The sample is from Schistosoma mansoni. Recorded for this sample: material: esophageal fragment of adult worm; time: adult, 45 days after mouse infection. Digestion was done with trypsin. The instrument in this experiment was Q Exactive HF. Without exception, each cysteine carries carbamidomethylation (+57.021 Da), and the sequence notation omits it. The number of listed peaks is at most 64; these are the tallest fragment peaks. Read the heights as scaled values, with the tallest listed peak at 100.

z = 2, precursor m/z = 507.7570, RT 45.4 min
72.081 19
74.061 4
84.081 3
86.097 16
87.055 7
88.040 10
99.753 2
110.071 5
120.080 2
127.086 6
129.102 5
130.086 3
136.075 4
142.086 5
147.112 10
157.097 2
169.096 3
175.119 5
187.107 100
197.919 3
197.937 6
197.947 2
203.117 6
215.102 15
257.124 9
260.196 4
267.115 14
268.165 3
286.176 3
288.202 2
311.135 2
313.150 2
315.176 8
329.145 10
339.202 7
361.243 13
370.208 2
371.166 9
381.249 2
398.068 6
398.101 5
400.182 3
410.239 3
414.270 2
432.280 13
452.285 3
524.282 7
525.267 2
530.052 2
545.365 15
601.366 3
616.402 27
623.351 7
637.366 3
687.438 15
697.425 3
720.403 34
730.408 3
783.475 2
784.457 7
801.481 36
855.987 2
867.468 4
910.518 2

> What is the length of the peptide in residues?
Peptide length = 8 residues.

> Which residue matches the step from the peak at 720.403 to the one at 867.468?
The observed gap, 147.065, agrees with the residue mass of phenylalanine (F), 147.068.

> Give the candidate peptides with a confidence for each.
{"M[+15.9949]FPSVYVR": "95%"}

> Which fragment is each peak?
Imm-V at 72.081, Imm-F at 120.080, Imm-Y at 136.075, y1 at 175.119, a2 at 267.115, y5 at 623.351, y6 at 720.403, y7 at 867.468